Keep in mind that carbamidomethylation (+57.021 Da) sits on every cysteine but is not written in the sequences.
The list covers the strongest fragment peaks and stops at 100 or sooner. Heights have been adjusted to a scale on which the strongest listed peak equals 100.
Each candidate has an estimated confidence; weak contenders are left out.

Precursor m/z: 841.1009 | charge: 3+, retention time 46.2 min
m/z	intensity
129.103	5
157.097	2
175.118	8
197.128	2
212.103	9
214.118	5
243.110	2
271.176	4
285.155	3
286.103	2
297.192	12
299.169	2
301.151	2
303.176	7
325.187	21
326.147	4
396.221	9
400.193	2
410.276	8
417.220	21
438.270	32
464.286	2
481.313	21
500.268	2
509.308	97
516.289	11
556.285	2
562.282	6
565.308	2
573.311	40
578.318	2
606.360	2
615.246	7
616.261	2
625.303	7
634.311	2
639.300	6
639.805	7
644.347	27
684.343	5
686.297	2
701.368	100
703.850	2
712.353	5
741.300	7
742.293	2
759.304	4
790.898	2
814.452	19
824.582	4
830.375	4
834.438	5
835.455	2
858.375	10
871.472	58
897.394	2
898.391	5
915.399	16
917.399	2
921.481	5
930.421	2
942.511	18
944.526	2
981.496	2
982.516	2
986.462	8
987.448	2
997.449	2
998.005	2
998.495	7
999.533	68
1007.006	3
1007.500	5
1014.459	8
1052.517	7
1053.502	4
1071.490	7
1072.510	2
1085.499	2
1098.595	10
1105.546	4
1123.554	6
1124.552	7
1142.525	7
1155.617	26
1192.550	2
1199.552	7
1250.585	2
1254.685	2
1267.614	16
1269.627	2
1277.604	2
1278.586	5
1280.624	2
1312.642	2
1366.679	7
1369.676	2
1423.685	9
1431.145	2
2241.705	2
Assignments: 175.12 y1 +R; 303.18 y2 +Q; 417.22 y3 +N; 516.29 y4 +V; 573.31 y5 +G; 644.35 y6 +A; 701.37 y7 +G; 814.45 y8 +L; 871.47 y9 +G; 942.51 y10 +A; 999.53 y11 +G; 500.27 y11(2+); 1098.60 y12 +V; 1155.62 y13 +G; 578.32 y13(2+); 1254.69 y14 +V; 1007.01 y23(2+); 212.10 b3 +PGG; 325.19 b4 +L; 438.27 b5 +L; 509.31 b6 +A; 606.36 b7 +P; 834.44 b10 +GGN; 921.48 b11 +S; 1052.52 b12 +M; 1123.55 b13 +A; 1267.61 b15 +SG; 1366.68 b16 +V; 1423.69 b17 +G; 400.19 y3-17; 556.29 y5-17; 684.34 y7-17; 998.50 y23-17(2+); 1105.55 b13-18; 1250.59 b15-17; 297.19 a4; 410.28 a5; 481.31 a6; 129.10 int. GV-28; 157.10 int. GV; 214.12 int. VN; 243.11 int. NQ; 285.16 int. GVGA; 299.17 int. GAGL; 301.15 int. SGVG; 326.15 int. PGGN; 1007.50 y23(2+)+i; 1124.55 b13+i
Best hit: PGGLLAPGGNSMASGVGVGAGLGAGVNQR (prob. 99%)
Calculated mass: 2520.2867 Da | Precursor error: -2.3 ppm | Protein match: Transcription factor SOX-2 (SOX2, P48431) | Precursor neutral mass: 2520.281 Da | Order not fixed by the main ion series: P1-G3, G8-N10, S14-G15

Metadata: Derived from Homo sapiens. The experiment used HCD for fragmentation.